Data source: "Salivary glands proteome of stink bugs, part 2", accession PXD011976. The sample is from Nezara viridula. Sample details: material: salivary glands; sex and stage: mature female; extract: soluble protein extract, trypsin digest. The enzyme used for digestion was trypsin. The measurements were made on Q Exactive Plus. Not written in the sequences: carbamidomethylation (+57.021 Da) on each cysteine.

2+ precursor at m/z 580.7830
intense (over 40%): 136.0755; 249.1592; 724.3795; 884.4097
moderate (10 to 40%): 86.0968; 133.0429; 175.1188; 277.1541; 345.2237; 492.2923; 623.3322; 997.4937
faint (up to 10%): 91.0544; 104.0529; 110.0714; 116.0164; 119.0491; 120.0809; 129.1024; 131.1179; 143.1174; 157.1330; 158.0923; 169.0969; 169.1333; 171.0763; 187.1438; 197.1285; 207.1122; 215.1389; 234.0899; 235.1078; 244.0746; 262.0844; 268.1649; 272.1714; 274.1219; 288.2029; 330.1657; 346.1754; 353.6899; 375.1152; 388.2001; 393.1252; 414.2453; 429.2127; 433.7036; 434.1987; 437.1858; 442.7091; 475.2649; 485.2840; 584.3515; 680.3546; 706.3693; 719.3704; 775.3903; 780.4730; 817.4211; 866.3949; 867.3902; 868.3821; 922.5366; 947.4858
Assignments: [(86.0968, "immonium L/I"), (104.0529, "immonium M"), (120.0809, "immonium F"), (133.0429, "immonium C(cam)"), (136.0755, "immonium Y"), (158.0923, "y1-NH3"), (175.1188, "y1"), (234.0899, "int. CT-CO"), (244.0746, "int. CT-H2O"), (249.1592, "a2"), (262.0844, "int. CT"), (274.1219, "int. LC"), (277.1541, "b2"), (288.2029, "y2"), (345.2237, "y3"), (353.6899, "y6-H2O 2+"), (375.1152, "int. CTM-H2O"), (393.1252, "int. CTM"), (433.7036, "y7-H2O 2+"), (434.1987, "y7-NH3 2+"), (437.1858, "b3"), (442.7091, "y7 2+"), (475.2649, "y4-NH3"), (492.2923, "y4"), (623.3322, "y5"), (706.3693, "y6-H2O"), (724.3795, "y6"), (866.3949, "y7-H2O"), (867.3902, "y7-NH3"), (884.4097, "y7"), (997.4937, "y8")]
Suggested sequence: YLCTMFGLR, probability 99%
PTMs: only the fixed ones | Chemical formula: C52H81N13O13S2 | Calculated monoisotopic mass: 1159.5518 Da | Mass error: -0.3 ppm | Explained intensity: 86% | Backbone bonds with an ion: 8 of 8 | Source protein: Large ribosomal subunit protein eL6 (NEZAVI_LOCUS12975, A0A9P0HM39) | Location: 249-257 | Protein's organism: Nezara viridula | Observed mass: 1159.551 Da